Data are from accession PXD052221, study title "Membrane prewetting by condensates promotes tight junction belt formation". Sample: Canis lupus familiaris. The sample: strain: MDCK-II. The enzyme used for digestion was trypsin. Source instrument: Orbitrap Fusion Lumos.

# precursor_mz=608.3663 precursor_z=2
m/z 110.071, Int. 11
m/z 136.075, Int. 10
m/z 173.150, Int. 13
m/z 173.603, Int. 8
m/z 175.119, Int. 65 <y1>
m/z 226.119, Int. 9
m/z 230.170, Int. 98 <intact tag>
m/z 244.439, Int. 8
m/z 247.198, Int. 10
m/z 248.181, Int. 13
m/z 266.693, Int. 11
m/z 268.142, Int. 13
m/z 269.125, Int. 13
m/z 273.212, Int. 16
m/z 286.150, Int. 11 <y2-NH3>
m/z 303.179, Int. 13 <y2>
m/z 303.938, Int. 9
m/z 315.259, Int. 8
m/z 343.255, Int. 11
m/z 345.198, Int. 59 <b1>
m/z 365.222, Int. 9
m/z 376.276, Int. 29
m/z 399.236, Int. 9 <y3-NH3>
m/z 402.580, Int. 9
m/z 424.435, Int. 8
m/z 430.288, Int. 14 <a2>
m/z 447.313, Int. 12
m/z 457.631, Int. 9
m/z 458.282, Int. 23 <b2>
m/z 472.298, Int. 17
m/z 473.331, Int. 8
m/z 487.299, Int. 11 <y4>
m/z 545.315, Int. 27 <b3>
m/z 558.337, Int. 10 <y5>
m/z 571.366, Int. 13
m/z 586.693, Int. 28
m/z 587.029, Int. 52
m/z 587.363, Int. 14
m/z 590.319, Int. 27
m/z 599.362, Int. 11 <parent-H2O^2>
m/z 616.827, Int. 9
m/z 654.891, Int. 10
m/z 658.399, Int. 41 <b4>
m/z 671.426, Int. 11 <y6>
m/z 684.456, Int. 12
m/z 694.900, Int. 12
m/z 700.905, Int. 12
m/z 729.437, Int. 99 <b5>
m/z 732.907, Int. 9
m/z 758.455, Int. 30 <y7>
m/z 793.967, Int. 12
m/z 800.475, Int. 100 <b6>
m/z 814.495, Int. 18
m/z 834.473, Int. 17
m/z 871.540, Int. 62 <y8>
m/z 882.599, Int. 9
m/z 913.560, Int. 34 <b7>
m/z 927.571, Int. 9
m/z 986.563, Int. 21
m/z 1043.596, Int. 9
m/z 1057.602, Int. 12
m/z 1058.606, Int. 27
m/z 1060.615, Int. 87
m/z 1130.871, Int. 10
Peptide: [TMT6plex]-DISLAALQR (confident, 99%)
PTMs: a TMT 6/10/11-plex tag on the N-terminus | Calculated monoisotopic mass: 1214.7186 Da | Error: -0.4 ppm | Backbone bonds with an ion: 8 of 8 | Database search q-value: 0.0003 | Precursor neutral mass: 1214.718 Da